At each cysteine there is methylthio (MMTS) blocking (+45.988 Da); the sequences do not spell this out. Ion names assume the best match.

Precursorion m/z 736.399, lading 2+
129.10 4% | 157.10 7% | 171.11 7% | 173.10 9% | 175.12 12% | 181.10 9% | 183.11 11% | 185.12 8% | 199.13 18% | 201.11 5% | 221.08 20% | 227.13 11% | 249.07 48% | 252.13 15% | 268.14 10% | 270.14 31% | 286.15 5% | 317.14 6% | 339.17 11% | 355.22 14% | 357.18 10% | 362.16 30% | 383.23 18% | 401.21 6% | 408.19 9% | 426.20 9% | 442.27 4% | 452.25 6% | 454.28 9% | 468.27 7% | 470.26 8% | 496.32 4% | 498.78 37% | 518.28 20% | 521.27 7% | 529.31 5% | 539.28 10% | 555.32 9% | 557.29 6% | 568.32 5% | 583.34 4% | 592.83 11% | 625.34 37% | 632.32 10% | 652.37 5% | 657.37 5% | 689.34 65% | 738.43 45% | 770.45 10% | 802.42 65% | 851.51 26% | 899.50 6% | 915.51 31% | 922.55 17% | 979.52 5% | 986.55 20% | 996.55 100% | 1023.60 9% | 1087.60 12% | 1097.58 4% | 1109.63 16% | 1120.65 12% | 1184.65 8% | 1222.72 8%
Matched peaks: y1 +R at 175.12, y4 +PM[+15.9949]V at 518.28, y5 +N at 632.32, y6 +G at 689.34, y7 +L at 802.42, y8 +I at 915.51, y9 +A at 986.55, y10 +T at 1087.60, y11 +P at 1184.65, y11^2+ at 592.83, b6 at 557.29, y4-64 at 454.28, y5-64 at 568.32, y6-64 at 625.34, y7-64 at 738.43, y8-64 at 851.51, y9-64 at 922.55, y10-64 at 1023.60, y11-64 at 1120.65, b2-18 at 183.11, b3-18 at 270.14, b6-18 at 539.28, b7-18 at 652.37, int. SPTA at 357.18, int. PTAI at 383.23, int. PTAIL at 496.32
Sequence: LSSPTAILGNPM[+15.9949]VR (confidence 0.70) or LSSPTAILGNP[+15.9949]MVR (confidence 0.25)
Localization is not certain.

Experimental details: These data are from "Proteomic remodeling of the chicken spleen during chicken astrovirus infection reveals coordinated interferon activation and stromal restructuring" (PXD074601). Species of origin: Gallus gallus. The sample: strain: specific-pathogen-free White Leghorn; material: spleen; time: 4 days post-infection. Proteins were cut into peptides with trypsin. Tandem mass spectra were obtained on Q Exactive.